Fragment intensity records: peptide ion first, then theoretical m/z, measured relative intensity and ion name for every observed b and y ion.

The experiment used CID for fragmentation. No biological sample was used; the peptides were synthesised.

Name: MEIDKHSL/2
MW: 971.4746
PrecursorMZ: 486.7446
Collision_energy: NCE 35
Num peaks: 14
219.13 21 y2
242.65 12 y4^2+
261.09 80 b2
300.16 2 y5^2+
356.19 41 y3
356.70 26 y6^2+
374.17 13 b3
377.68 5 b6^2+
421.22 96 y7^2+
599.31 42 y5
617.30 6 b5
712.40 100 y6
754.36 6 b6
841.39 20 b7

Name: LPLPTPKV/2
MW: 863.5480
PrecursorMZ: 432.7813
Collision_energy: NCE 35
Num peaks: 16
211.14 32 b2
246.18 1 y2
271.17 4 y5^2+
324.23 29 b3
327.71 21 y6^2+
343.23 10 y3
374.24 11 b7^2+
376.24 100 y7^2+
421.28 2 b4
444.28 2 y4
522.33 10 b5
541.33 67 y5
619.38 2 b6
654.42 27 y6
747.48 8 b7
751.47 11 y7

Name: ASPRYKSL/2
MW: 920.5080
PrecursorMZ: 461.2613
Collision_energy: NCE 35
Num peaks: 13
159.08 7 b2
219.13 19 y2
347.23 2 y3
352.20 4 b6^2+
382.23 100 y6^2+
395.71 39 b7^2+
412.23 4 b4
425.74 15 y7^2+
510.29 2 y4
575.29 2 b5
703.39 50 b6
763.45 28 y6
790.42 2 b7

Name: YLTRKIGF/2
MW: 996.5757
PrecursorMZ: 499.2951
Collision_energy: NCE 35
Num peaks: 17
166.09 35 y1
223.11 22 y2
267.66 4 b4^2+
277.15 26 b2
336.19 9 y3
361.22 43 y6^2+
388.24 57 b6^2+
416.76 100 b7^2+
417.76 74 y7^2+
464.29 13 y4
534.30 9 b4
620.39 9 y5
662.40 26 b5
721.44 74 y6
775.48 30 b6
832.50 30 b7
834.52 4 y7